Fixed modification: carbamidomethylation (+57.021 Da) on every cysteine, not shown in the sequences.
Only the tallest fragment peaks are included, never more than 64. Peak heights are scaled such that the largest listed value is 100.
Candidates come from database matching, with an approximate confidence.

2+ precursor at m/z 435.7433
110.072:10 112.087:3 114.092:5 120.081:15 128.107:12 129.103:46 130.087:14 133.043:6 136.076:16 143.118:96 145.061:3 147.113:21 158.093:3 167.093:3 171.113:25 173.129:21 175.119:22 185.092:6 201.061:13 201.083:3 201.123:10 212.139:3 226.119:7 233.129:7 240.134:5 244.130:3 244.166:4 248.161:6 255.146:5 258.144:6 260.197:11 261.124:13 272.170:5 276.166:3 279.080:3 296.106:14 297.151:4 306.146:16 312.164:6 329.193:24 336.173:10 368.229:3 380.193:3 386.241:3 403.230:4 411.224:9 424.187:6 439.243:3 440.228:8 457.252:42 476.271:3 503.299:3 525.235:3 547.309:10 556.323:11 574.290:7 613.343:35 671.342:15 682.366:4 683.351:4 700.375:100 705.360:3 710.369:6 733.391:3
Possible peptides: {"GLSGVQGPR": "almost certain, 99%"}
PTMs: none
Matched intensity: 57%
Bond coverage: 7 of 8
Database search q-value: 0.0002
Species: Tenebrio molitor
Measured neutral mass: 869.472 Da
Order not shown by the fragments: G1-L2
Fragment ions: 175.119 is y1, 272.170 is y2, 329.193 is y3, 457.252 is y4, 556.323 is y5, 613.343 is y6, 700.375 is y7, 171.113 is b2, 258.144 is b3, 158.093 is y1-NH3, 255.146 is y2-NH3, 312.164 is y3-NH3, 439.243 is y4-H2O, 440.228 is y4-NH3, 682.366 is y7-H2O, 683.351 is y7-NH3, 240.134 is b3-H2O, 143.118 is a2, 145.061 is internal SG, 173.129 is internal LS-CO, 201.123 is internal LS, 226.119 is internal SGV-H2O, 244.130 is internal SGV, 112.087 is R-NH3 immonium

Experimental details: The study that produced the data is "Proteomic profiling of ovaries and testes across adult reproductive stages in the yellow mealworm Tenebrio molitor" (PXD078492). Species: Tenebrio molitor. Conditions of this sample: material: ovary; time: 1 days post-eclosion. Enzyme used for proteolysis: trypsin. Precursors were fragmented using HCD; instrument: Q Exactive HF.